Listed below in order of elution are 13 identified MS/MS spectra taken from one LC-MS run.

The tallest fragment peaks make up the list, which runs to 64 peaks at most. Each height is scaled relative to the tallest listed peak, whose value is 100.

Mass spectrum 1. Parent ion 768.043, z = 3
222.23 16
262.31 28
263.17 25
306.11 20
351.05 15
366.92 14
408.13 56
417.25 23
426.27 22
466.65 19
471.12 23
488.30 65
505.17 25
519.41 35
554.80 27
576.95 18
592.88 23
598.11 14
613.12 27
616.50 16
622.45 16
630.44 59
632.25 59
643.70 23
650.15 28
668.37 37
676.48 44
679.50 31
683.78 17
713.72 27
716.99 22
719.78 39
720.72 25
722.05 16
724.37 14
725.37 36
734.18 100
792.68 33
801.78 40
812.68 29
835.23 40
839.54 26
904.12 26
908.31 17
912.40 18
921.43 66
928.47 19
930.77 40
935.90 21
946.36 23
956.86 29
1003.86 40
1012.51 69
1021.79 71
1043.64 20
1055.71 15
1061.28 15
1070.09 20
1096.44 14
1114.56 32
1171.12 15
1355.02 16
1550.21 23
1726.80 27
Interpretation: EGKEEKPEKDAQDTTKPEDK (strong, 90%)
What each peak is: 488.30 (y4+), 676.48 (b12-H2O++), 801.78 (y14++), 719.78 (b19+++), 725.37 (y19+++), 679.50 (y12-H2O++), 956.86 (b17++), 262.31 (y2+), 471.12 (y4-NH3+), 426.27 (b4-H2O+), 1043.64 (y9-H2O+), 576.95 (b10-H2O++), 908.31 (b16++), 616.50 (y5+), 1055.71 (b9+), 351.05 (b6++), 1061.28 (y9+)

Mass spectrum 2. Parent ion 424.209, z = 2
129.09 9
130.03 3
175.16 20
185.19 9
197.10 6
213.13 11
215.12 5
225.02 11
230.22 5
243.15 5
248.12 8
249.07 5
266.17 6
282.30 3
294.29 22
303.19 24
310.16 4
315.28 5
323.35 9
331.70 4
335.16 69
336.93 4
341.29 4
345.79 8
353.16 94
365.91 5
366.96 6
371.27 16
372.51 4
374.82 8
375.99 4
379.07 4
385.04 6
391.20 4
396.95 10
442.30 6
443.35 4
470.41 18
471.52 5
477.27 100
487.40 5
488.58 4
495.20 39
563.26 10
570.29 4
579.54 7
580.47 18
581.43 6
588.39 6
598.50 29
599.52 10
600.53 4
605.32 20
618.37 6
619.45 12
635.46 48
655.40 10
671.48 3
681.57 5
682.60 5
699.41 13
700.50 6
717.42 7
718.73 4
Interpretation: ELQAAC[+57.0215]R (strong, 90%); else KHSC[+57.0215]STK (very weak, 5%)
More than one peptide fits the precursor and some of the fragments.
What each peak is (top candidate): 477.27 (y4+), 353.16 (b3-H2O+), 335.16 (y2+), 495.20 (b5-H2O+), 303.19 (y5++), 175.16 (y1+), 605.32 (y5+), 371.27 (b3+), 655.40 (b6-H2O+), 442.30 (b4+), 215.12 (a2+), 243.15 (b2+)

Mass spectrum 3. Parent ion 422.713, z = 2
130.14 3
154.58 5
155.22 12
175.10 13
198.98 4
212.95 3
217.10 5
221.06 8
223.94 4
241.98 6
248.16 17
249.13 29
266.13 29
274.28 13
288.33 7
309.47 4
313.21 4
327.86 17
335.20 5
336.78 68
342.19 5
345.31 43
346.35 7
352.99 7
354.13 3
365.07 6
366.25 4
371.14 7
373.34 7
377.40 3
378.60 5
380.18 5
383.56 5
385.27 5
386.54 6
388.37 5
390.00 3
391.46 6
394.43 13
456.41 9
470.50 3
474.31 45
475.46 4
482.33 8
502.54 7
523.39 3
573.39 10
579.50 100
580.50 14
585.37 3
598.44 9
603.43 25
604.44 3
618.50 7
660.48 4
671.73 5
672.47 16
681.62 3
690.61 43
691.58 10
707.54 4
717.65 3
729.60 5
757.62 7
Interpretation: GPSEEAVR (very strong, 99%)
What each peak is: 336.78 (y6-H2O++), 474.31 (y4+), 345.31 (y3+), 690.61 (y6+), 603.43 (y5+), 672.47 (y6-H2O+), 394.43 (y7++), 175.10 (y1+), 274.28 (y2+), 155.22 (b2+), 691.58 (y6+ isotope), 456.41 (y4-H2O+), 482.33 (b5-H2O+), 371.14 (b4+), 475.46 (y4+ isotope), 604.44 (y5+ isotope), 585.37 (y5-H2O+)

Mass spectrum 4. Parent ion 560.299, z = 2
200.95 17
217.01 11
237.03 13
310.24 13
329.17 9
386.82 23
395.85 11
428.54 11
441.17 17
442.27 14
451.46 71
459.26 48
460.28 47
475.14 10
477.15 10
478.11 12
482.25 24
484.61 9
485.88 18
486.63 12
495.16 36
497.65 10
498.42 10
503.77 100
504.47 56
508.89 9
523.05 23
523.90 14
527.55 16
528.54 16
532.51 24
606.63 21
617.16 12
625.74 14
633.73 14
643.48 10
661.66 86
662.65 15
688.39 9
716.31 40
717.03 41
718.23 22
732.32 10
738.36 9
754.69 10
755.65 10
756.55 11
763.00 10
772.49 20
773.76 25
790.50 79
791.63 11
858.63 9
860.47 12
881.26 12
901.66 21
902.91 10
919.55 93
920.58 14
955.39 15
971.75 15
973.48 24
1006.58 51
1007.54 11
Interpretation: ISEESDAKLK (very strong, 99%)
What each peak is: 503.77 (y9++), 919.55 (y8+), 661.66 (y6+), 790.50 (y7+), 1006.58 (y9+), 459.26 (b4+ or y4+), 973.48 (b9+), 772.49 (y7-H2O+), 441.17 (b4-H2O+), 662.65 (y6+ isotope), 920.58 (y8+ isotope), 860.47 (b8+), 395.85 (y7++), 1007.54 (y9+ isotope), 791.63 (y7+ isotope), 643.48 (y6-H2O+ or b6-H2O+), 732.32 (b7+)

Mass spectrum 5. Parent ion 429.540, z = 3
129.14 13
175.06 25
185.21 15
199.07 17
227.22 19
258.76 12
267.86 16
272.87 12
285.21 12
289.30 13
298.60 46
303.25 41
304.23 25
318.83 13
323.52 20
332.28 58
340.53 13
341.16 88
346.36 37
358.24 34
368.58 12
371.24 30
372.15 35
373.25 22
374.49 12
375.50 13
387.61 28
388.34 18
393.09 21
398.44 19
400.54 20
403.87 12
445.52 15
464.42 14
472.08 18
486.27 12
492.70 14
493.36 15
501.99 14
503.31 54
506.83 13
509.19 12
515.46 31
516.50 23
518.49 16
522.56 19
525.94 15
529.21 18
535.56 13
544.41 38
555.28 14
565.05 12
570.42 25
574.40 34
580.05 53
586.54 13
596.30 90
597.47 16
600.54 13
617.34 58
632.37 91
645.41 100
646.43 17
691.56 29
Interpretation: GSKGDVFYEER (very strong, 98%)
What each peak is: 596.30 (y4+), 544.41 (b6+), 346.36 (b7++), 372.15 (y5++), 175.06 (y1+), 597.47 (y4+ isotope), 272.87 (b6++)

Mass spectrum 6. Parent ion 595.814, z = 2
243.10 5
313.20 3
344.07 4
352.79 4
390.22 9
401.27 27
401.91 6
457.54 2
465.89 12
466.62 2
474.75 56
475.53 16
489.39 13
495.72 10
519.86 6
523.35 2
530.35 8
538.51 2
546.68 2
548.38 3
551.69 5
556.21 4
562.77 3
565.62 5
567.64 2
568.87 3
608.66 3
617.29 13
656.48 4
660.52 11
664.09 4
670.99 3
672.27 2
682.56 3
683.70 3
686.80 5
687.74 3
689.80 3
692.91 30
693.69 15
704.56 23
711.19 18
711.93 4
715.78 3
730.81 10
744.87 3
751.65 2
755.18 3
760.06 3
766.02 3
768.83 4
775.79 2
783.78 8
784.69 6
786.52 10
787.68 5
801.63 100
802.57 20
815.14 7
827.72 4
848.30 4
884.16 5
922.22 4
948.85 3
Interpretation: [+42.0106]-AEFPSKVNTR (very strong, 99%)
What each peak is: 801.63 (y7+), 474.75 (y8++), 401.27 (y7++ or b7++), 704.56 (y6+), 802.57 (y7+ isotope), 489.39 (y4+), 617.29 (y5+), 465.89 (y8-H2O++), 390.22 (b3+ or y3+), 243.10 (b2+)

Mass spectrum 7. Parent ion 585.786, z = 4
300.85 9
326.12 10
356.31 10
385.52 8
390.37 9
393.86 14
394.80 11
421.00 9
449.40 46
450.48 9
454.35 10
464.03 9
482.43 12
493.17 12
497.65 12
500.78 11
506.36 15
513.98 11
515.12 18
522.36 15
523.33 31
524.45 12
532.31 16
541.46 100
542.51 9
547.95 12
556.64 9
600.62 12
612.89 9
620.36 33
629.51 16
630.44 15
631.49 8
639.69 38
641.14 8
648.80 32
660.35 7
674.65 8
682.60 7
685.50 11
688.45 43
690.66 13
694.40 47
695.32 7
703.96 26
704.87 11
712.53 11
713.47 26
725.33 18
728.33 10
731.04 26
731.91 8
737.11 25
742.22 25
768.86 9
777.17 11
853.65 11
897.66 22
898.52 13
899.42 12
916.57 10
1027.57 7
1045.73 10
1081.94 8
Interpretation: MEFHDQQELTPSPAEPLDKK (very strong, 99%)
What each peak is: 541.46 (y10++), 694.40 (y18+++), 449.40 (y8++), 648.80 (y12++), 523.33 (b8++), 897.66 (y8+), 777.17 (y14++), 300.85 (y5++), 390.37 (y3+), 1027.57 (b8-H2O+), 660.35 (b5+)

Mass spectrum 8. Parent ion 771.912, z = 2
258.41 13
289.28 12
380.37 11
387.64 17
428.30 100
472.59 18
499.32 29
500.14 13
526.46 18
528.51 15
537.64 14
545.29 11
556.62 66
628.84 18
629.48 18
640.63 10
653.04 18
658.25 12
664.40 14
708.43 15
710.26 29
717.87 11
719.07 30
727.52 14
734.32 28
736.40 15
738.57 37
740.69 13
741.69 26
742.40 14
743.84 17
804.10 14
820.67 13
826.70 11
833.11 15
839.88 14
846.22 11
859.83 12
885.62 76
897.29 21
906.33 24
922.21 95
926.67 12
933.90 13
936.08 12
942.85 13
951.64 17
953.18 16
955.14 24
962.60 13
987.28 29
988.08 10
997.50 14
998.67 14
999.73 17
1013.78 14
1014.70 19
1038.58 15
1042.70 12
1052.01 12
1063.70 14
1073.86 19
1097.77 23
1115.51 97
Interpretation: SDTLQITDLGAPGVR (strong, 90%)
What each peak is: 428.30 (y4+), 1115.51 (b11+), 885.62 (y9+), 556.62 (y6+), 499.32 (y5+), 742.40 (b7-NH3+), 500.14 (y5+ isotope), 658.25 (b6+), 545.29 (b5+)

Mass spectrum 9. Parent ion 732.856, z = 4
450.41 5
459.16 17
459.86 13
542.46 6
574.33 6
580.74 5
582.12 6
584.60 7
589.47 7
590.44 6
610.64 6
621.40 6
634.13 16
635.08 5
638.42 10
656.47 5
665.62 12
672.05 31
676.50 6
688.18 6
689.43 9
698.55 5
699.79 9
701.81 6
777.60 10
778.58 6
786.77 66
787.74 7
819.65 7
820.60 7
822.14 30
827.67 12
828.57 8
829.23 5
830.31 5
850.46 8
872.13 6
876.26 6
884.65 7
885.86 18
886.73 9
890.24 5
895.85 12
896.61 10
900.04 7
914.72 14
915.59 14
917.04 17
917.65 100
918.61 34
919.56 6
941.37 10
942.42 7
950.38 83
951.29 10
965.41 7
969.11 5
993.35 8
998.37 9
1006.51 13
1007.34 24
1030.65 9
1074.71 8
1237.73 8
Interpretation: DQHDTFFLRDPAQAQQLPMDYVHR (very strong, 99%)
What each peak is: 917.65 (y7+), 950.38 (b16++), 786.77 (b13++), 918.61 (y7+ isotope), 822.14 (b14++), 885.86 (b15++), 459.16 (y7++), 1006.51 (b17++), 895.85 (y22+++), 827.67 (y14++), 777.60 (b13-H2O++), 638.42 (b10++), 1030.65 (y8+), 689.43 (y5+), 574.33 (y4+)

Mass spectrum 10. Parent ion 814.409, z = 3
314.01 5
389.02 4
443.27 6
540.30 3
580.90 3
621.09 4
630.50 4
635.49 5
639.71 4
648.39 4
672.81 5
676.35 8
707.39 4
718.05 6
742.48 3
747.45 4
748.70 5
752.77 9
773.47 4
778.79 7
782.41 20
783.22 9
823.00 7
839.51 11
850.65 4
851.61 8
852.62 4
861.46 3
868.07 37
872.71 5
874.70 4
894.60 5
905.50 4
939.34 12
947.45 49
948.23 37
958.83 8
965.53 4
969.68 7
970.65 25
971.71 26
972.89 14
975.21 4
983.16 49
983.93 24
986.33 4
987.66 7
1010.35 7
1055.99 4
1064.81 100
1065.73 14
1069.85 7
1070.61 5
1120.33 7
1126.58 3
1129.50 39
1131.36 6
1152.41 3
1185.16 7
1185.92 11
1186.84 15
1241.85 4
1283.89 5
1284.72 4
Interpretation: ALEYAC[+57.0215]GIEAEVVGKPSPEFFK (strong, 90%)
What each peak is: 1064.81 (y19++), 947.45 (y17++), 983.16 (y18++), 1129.50 (y20++), 782.41 (y14++), 1185.92 (y21++), 851.61 (y7+), 718.05 (y13++), 852.62 (y7+ isotope)

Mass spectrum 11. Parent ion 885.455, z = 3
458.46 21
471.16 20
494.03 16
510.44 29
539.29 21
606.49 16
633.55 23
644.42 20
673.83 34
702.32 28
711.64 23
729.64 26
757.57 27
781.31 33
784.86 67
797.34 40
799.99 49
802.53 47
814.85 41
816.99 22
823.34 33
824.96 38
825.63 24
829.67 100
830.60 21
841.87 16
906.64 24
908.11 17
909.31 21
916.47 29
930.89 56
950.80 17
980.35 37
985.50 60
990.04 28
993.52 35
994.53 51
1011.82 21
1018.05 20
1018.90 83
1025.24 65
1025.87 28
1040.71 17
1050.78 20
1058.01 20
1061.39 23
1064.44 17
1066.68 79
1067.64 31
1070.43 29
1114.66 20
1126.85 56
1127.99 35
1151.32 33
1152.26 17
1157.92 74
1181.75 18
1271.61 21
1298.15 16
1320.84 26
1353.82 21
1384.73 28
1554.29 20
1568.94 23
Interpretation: [-17.0265]-QKEVNENFAIDLIAEQPVSQVGSR (strong, 90%)
What each peak is: 829.67 (y8+), 1157.92 (y11+), 784.86 (b14++), 1384.73 (b12+), 825.63 (b7+), 633.55 (y6+), 1568.94 (b14+), 711.64 (b6+), 830.60 (y8+ isotope), 1271.61 (b11+), 1011.82 (b18++)

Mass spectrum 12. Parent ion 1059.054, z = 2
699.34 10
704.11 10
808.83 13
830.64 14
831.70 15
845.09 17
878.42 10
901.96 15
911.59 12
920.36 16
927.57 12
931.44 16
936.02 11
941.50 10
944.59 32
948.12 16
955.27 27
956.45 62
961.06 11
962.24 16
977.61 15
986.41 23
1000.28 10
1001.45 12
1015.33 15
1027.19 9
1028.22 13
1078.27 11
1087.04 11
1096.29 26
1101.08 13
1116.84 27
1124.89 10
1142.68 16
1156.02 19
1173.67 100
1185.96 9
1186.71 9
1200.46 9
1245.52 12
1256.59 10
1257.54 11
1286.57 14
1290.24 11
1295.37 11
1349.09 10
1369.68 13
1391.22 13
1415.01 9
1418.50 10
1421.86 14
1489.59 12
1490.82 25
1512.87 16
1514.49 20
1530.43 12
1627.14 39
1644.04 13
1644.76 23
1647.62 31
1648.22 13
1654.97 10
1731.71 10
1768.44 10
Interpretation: AIEIFEQIGANTMDNPLLK (strong, 90%)
What each peak is: 1173.67 (y11+), 944.59 (b8+), 1647.62 (b15+), 1116.84 (y10+), 931.44 (y8+), 831.70 (b7+), 1286.57 (y12+), 830.64 (y7+), 927.57 (b8-NH3+), 1001.45 (b9+), 699.34 (y6+)

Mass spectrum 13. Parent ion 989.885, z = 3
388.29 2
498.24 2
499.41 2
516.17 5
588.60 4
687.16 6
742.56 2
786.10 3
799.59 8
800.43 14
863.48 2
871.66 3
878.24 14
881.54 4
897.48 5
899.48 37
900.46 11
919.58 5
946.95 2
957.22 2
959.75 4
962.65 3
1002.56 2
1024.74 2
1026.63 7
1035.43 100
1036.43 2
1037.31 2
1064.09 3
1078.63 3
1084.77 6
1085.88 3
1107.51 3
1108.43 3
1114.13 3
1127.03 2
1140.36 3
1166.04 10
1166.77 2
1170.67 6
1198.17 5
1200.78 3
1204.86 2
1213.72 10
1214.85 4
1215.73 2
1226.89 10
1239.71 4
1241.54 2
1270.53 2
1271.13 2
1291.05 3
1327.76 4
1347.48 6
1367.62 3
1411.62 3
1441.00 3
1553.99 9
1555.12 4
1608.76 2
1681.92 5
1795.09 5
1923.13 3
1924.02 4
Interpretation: IVPVDIYVPGC[+57.0215]PPTAEALLYGILQLQK (strong, 90%)
What each peak is: 1035.43 (y19++), 899.48 (b8+), 878.24 (y16++), 800.43 (b7+), 900.46 (b8+ isotope), 1226.89 (b23++), 1166.04 (y21++), 1213.72 (b11+ or y22-H2O++), 799.59 (y7+), 1084.77 (y20++), 1347.48 (b25++), 516.17 (y4+), 962.65 (y8+), 742.56 (y6+), 498.24 (y4-H2O+), 388.29 (y3+)

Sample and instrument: organism=Bos taurus. Digestion protease: trypsin. Peptides were fragmented with CID and the spectra were recorded on LTQ Orbitrap. Expect fragment mass errors of up to 0.5 m/z.